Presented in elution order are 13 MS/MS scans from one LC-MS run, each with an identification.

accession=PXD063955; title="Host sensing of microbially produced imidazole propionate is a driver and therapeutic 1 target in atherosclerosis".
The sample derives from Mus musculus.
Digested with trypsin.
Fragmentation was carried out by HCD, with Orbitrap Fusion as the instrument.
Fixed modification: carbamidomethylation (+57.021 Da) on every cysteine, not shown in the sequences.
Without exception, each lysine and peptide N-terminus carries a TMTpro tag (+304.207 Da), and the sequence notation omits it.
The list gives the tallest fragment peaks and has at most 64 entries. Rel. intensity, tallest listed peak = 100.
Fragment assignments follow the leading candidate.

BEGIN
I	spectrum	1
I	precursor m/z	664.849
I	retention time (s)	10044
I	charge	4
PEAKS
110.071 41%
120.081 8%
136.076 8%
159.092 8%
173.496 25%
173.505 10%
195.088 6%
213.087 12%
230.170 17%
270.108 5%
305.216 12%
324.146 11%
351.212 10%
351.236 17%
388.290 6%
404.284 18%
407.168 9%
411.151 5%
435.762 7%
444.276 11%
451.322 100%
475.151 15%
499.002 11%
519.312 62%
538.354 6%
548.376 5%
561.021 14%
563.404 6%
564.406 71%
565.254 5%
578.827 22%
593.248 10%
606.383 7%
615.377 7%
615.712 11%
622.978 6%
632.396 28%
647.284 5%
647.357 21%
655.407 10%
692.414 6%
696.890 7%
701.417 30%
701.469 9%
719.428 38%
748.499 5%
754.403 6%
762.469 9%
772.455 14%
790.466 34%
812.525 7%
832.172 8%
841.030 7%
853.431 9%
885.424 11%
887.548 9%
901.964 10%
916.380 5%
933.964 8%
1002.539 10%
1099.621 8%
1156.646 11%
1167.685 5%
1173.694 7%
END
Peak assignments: 110.071 imm H | 159.092 imm W | 195.088 internal-HG | 213.087 internal-PD | 270.108 internal-GPD | 305.216 cleaved tag | 324.146 internal-WH | 351.236 y3(2+) | 404.284 b1 | 407.168 internal-HGPD | 435.762 y4-17(2+) | 444.276 y4(2+) | 451.322 y1 | 475.151 internal-PDM[Oxidation]D | 519.312 b2 | 564.406 y2 | 578.827 y7(2+) | 622.978 y13(3+) | 632.396 b3 | 647.357 y8(2+) | 696.890 y9(2+) | 701.417 b4-18 | 701.469 y3 | 719.428 b4 | 754.403 y10(2+) | 762.469 a5 | 772.455 b5-18 | 790.466 b5 | 885.424 b14(2+) | 887.548 y4 | 901.964 y13-64(2+) | 933.964 y13(2+) | 1002.539 b7 | 1099.621 y6 | 1156.646 y7
Interpretation: VDISAPDM[Oxidation]DVHGPDWHLK, confident
Calculated mass: 2655.3612 Da
Matched intensity: 74%

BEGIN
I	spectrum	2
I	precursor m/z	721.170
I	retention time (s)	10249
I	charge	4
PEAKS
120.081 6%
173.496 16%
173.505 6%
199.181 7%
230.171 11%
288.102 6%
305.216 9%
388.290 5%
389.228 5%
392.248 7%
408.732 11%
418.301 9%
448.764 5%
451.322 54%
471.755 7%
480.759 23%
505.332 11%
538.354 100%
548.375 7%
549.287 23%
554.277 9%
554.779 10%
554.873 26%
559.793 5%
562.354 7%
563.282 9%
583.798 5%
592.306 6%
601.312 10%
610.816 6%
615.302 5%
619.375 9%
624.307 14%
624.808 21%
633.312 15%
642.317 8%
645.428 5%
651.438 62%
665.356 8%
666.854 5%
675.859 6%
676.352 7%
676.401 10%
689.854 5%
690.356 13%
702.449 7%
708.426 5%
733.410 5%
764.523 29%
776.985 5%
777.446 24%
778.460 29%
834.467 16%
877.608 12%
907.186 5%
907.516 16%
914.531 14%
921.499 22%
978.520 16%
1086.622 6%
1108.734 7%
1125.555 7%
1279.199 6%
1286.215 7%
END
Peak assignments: 305.216 cleaved tag | 418.301 b1 | 451.322 y1 | 554.873 y4(2+) | 645.428 b3 | 702.449 b4 | 914.531 b6 | 1108.734 y4
Interpretation: LLNGPDVETGTSTAIPQKK, probable
Calculated mass: 2880.6742 Da
Matched intensity: 15%

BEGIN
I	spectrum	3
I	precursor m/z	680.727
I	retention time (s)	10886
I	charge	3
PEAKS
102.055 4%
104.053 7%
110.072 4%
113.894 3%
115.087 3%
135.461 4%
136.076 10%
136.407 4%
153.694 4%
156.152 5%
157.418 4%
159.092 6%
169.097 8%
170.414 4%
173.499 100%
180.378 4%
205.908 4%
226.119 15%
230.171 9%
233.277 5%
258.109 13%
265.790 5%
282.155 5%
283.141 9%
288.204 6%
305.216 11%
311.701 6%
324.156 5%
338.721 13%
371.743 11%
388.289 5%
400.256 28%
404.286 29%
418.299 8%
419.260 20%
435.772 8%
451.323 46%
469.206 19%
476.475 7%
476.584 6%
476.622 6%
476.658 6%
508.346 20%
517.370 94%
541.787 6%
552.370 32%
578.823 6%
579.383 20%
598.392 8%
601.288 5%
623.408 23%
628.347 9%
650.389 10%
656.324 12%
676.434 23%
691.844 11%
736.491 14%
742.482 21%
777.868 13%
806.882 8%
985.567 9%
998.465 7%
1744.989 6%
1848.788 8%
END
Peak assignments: 104.053 imm M | 283.141 internal-PQG | 305.216 cleaved tag | 404.286 b1 | 451.323 y1 | 469.206 internal-PQGAD | 517.370 b2 | 552.370 y2 | 623.408 y3 | 736.491 y4 | 742.482 b4 | 985.567 b7
Interpretation: VIPQGADSTMLATK, confident
Calculated mass: 2039.1582 Da
Matched intensity: 37%

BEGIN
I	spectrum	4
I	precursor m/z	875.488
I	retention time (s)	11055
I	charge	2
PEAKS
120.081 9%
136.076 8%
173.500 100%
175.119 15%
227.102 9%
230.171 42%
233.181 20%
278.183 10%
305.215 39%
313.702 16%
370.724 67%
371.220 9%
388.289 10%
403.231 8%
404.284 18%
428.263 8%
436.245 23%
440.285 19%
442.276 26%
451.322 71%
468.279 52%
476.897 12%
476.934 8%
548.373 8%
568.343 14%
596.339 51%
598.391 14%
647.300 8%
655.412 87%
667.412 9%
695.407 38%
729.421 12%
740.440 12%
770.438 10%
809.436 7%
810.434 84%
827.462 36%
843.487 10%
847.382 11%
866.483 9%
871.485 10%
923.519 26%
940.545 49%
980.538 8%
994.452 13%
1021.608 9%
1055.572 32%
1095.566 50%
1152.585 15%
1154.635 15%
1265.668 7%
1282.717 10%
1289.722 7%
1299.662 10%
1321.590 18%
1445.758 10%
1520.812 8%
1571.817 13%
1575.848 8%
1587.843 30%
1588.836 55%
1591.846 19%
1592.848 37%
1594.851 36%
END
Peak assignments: 120.081 imm F | 136.076 imm Y | 305.215 cleaved tag | 440.285 a1 | 451.322 y1 | 468.279 b1 | 568.343 a2 | 596.339 b2 | 598.391 y2 | 655.412 y3 | 667.412 a3 | 695.407 b3 | 770.438 y4 | 810.434 b4 | 827.462 y5 | 866.483 p-18(2+) | 923.519 b5 | 940.545 y6 | 980.538 b6 | 1055.572 y7 | 1095.566 b7 | 1152.585 b8 | 1154.635 y8 | 1265.668 y9-17 | 1299.662 b9
Interpretation: YQVDLGDGFK, confident
Calculated mass: 1748.9594 Da
Matched intensity: 50%

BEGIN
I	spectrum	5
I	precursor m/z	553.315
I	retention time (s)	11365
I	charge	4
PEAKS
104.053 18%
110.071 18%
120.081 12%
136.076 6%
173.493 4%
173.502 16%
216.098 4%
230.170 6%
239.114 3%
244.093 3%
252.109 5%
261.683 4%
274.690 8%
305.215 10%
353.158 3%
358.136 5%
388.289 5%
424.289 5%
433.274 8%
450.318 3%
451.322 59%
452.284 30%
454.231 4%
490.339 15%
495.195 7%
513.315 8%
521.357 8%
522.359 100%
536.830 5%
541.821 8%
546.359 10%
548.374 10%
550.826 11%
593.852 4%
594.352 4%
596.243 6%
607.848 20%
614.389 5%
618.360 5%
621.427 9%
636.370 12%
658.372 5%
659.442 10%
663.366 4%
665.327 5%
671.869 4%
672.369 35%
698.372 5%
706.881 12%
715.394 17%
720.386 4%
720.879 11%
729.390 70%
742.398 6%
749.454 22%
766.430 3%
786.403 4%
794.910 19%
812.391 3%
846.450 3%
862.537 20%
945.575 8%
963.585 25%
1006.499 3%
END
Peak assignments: 104.053 imm M | 110.071 imm H | 120.081 imm F | 216.098 internal-NE-28 | 239.114 internal-TH | 244.093 internal-NE | 252.109 internal-HN | 261.683 y2(2+) | 305.215 cleaved tag | 353.158 internal-THN | 358.136 internal-NEN | 424.289 a1 | 451.322 y1 | 452.284 b1 | 495.195 internal-HNEN | 522.359 y2 | 541.821 b7-18(2+) | 550.826 b7(2+) | 607.848 b8(2+) | 618.360 b3-18 | 621.427 y3 | 636.370 b3 | 663.366 b9-18(2+) | 672.369 b9(2+) | 720.386 b10-18(2+) | 720.879 b10-17(2+) | 729.390 b10(2+) | 749.454 b4 | 786.403 b11-17(2+) | 794.910 b11(2+) | 862.537 b5 | 945.575 b6-18 | 963.585 b6
Interpretation: FPSLLTHNENMVAK isolated at M+1, probable
Calculated mass: 2208.2222 Da
Matched intensity: 73%

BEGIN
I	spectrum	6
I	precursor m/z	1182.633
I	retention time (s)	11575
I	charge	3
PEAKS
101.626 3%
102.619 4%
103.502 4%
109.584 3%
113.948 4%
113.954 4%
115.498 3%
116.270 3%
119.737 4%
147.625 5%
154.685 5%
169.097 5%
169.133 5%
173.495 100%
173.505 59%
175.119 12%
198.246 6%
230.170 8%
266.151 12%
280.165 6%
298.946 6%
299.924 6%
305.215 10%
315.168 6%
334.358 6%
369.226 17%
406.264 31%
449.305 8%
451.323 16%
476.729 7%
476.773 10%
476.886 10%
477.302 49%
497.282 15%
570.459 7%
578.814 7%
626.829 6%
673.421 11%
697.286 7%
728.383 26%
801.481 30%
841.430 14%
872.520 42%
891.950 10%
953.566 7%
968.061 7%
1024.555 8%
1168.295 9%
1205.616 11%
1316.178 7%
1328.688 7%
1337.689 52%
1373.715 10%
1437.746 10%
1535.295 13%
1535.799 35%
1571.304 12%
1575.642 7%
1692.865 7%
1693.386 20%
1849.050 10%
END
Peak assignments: 169.097 internal-AP | 175.119 y1 | 266.151 internal-APP | 305.215 cleaved tag | 406.264 b1 | 449.305 a2 | 477.302 b2 | 497.282 y5 | 578.814 y11(2+) | 673.421 b4 | 728.383 y14(2+) | 801.481 b5 | 841.430 y16(2+) | 872.520 b6 | 891.950 y17(2+) | 1328.688 y26-18(2+) | 1337.689 y26(2+) | 1437.746 y14-18 | 1535.295 y30(2+) | 1535.799 y30(2+) M+1
Interpretation: TAPVQAPPAPVTVTETPEPAMPSGVYRPPGAR, probable
Calculated mass: 3544.8673 Da
Matched intensity: 47%

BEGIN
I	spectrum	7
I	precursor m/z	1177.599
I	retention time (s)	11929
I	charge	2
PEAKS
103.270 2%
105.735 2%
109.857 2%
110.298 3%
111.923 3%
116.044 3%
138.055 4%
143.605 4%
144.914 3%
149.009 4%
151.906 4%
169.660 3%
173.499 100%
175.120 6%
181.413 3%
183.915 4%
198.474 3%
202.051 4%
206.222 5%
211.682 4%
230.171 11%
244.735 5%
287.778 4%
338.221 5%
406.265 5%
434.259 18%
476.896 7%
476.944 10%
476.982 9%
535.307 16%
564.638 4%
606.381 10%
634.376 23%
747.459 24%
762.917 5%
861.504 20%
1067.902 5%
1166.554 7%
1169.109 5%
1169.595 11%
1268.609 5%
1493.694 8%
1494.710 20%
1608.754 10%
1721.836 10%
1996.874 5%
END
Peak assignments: 175.120 y1 | 406.265 a1 | 434.259 b1 | 535.307 b2 | 606.381 a3 | 634.376 b3 | 747.459 b4 | 861.504 b5 | 1166.554 y9
Interpretation: ETVINPETGEQIQSWYR, probable
Calculated mass: 2353.1875 Da
Matched intensity: 30%

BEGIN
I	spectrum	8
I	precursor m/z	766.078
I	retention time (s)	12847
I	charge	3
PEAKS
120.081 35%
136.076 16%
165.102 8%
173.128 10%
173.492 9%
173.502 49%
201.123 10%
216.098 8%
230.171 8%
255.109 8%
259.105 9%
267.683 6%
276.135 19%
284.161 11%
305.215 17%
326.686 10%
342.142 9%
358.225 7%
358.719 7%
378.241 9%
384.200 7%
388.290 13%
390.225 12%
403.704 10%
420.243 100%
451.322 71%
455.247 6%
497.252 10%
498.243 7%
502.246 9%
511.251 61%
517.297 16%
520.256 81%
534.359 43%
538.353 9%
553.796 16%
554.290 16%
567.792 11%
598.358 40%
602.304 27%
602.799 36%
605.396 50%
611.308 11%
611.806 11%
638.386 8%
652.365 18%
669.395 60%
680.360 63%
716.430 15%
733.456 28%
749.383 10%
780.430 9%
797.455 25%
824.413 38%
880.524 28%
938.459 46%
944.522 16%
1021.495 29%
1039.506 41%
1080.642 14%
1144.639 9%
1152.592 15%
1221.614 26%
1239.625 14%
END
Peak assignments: 120.081 imm F | 136.076 imm Y | 173.128 internal-IS-28 | 201.123 internal-IS | 216.098 internal-NT | 259.105 internal-SGN | 276.135 internal-FQ | 305.215 cleaved tag | 326.686 y3-17(2+) | 420.243 b1 | 451.322 y1 | 517.297 b2 | 534.359 y2-64 | 598.358 y2 | 605.396 y3-64 | 652.365 a3 | 669.395 y3 | 680.360 b3 | 733.456 y4-64 | 749.383 b4-18 | 780.430 y4-17 | 797.455 y4 | 824.413 b5 | 880.524 y5-64 | 938.459 b6 | 944.522 y5 | 1021.495 b7-18 | 1039.506 b7 | 1080.642 y7-64 | 1144.639 y7 | 1152.592 b8 | 1221.614 b9-18 | 1239.625 b9
Interpretation: DPYSGNTISLFQAM[Oxidation]K, confident
Calculated mass: 2295.2066 Da
Matched intensity: 65%

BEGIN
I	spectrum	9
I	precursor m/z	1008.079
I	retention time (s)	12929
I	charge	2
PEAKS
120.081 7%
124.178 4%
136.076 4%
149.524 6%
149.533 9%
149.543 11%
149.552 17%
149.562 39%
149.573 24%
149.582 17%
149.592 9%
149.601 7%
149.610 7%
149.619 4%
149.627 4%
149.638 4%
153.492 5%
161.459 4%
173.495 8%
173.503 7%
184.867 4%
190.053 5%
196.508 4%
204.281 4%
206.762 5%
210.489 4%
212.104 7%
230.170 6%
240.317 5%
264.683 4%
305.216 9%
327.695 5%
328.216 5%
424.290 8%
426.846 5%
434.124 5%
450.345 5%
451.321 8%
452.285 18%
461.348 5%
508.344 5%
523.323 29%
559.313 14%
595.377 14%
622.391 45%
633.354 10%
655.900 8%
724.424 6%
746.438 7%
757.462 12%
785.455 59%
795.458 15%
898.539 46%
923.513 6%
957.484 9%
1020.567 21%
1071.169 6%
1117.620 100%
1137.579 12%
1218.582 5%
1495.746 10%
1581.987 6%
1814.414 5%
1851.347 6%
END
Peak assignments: 120.081 imm F | 136.076 imm Y | 305.216 cleaved tag | 424.290 a1 | 451.321 y1 | 452.285 b1 | 508.344 y2 | 523.323 b2 | 559.313 y8(2+) | 595.377 y3 | 622.391 b3 | 724.424 y4 | 757.462 a4 | 785.455 b4 | 795.458 y5 | 898.539 b5 | 923.513 y6 | 1020.567 y7 | 1117.620 y8
Interpretation: FAVYLPPQAESGK, confident
Calculated mass: 2014.1385 Da
Matched intensity: 55%

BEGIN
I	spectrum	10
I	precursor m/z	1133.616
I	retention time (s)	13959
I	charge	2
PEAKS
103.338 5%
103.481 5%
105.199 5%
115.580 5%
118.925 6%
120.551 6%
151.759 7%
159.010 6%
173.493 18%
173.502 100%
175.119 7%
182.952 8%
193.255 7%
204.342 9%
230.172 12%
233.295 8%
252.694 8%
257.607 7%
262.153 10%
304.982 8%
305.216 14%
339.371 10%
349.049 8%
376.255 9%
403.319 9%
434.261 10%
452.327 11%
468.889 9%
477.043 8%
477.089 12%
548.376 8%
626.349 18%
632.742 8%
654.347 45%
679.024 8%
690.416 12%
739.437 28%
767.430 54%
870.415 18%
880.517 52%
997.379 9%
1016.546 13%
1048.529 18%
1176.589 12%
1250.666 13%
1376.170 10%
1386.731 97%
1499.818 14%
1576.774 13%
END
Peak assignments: 175.119 y1 | 262.153 y2 | 305.216 cleaved tag | 434.261 b1 | 626.349 a3 | 654.347 b3 | 739.437 a4 | 767.430 b4 | 880.517 b5 | 1048.529 y10 | 1176.589 y11 | 1386.731 y13 | 1499.818 y14
Interpretation: EGYIIPLQGPSLTTTESR, probable
Calculated mass: 2265.2177 Da
Matched intensity: 48%

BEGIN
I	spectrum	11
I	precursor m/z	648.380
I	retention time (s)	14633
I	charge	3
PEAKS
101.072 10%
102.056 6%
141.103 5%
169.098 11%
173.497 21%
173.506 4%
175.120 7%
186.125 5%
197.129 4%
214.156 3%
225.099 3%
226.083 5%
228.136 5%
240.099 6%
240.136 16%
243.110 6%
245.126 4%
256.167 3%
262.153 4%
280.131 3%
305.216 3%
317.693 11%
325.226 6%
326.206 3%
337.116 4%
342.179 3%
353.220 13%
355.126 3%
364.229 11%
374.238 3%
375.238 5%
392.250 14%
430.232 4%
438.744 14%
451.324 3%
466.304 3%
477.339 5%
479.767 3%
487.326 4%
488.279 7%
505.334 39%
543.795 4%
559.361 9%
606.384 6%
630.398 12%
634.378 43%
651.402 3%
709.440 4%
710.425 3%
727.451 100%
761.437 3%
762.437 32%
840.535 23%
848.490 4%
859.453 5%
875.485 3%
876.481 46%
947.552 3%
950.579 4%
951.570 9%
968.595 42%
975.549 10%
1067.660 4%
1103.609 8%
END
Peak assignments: 101.072 imm Q | 102.056 imm E | 141.103 internal-PA-28 | 169.098 internal-PA | 175.120 y1 | 228.136 internal-VQ | 240.136 internal-PAA | 243.110 internal-QN | 245.126 y2-17 | 256.167 internal-AAL | 262.153 y2 | 305.216 cleaved tag | 342.179 internal-QNV | 353.220 internal-LPAA | 364.229 y7(2+) | 375.238 y3 | 392.250 b1 | 466.304 internal-PAALL | 477.339 a2 | 487.326 b2-18 | 505.334 b2 | 559.361 y5 | 606.384 a3 | 630.398 y6 | 634.378 b3 | 709.440 y7-18 | 710.425 y7-17 | 727.451 y7 | 762.437 b4 | 840.535 y8 | 848.490 a5 | 859.453 b5-17 | 876.481 b5 | 947.552 a6 | 950.579 y9-18 | 951.570 y9-17 | 968.595 y9 | 975.549 b6 | 1067.660 y10 | 1103.609 b7
Interpretation: SLEQNVQLPAALLSR, confident
Calculated mass: 1942.1172 Da
Matched intensity: 81%

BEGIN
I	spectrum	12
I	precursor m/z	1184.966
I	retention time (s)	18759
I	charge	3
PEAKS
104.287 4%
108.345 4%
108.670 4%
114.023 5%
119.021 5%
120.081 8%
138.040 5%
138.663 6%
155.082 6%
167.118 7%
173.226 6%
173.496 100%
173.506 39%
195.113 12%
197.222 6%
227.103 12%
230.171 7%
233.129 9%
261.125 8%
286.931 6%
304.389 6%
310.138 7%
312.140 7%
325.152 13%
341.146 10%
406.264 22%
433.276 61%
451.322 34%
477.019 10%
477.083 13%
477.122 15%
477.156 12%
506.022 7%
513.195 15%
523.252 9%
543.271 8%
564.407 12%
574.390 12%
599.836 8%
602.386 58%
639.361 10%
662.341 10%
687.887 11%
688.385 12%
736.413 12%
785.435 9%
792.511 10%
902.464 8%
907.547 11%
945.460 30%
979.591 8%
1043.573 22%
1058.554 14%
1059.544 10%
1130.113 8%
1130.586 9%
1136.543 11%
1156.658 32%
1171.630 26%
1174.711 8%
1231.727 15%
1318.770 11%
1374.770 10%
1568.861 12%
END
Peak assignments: 120.081 imm F | 406.264 b1 | 451.322 y1 | 564.407 y2 | 574.390 a3 | 602.386 b3 | 792.511 y4 | 907.547 y5 | 1043.573 b7 | 1156.658 b8 | 1174.711 y8 | 1231.727 y9 | 1318.770 y10
Interpretation: TPVPETNIPGSTPTMPYFSGPVADDLIK, probable
Calculated mass: 3551.8719 Da
Matched intensity: 28%

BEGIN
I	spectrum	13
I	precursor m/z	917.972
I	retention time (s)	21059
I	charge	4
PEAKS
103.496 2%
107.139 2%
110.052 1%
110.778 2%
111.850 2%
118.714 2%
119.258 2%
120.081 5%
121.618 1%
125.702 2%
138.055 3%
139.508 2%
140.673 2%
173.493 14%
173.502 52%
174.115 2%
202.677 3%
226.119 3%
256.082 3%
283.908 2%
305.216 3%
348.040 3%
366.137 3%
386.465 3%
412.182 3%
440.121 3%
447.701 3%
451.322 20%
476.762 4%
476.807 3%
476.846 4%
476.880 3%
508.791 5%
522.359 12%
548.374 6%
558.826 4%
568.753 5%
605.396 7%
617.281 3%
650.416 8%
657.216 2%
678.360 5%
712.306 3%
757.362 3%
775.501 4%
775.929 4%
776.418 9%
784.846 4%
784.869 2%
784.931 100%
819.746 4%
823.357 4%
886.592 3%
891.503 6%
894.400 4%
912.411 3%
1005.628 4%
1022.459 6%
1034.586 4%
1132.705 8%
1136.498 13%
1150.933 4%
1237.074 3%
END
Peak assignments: 305.216 cleaved tag | 451.322 y1 | 522.359 y2 | 650.416 y3 | 823.357 b4 | 894.400 b5 | 1005.628 y6 | 1022.459 b6 | 1136.498 b7
Interpretation: CDQDAQNPLSAGLQGACLMETVELLQAK, probable
Calculated mass: 3667.8505 Da
Matched intensity: 18%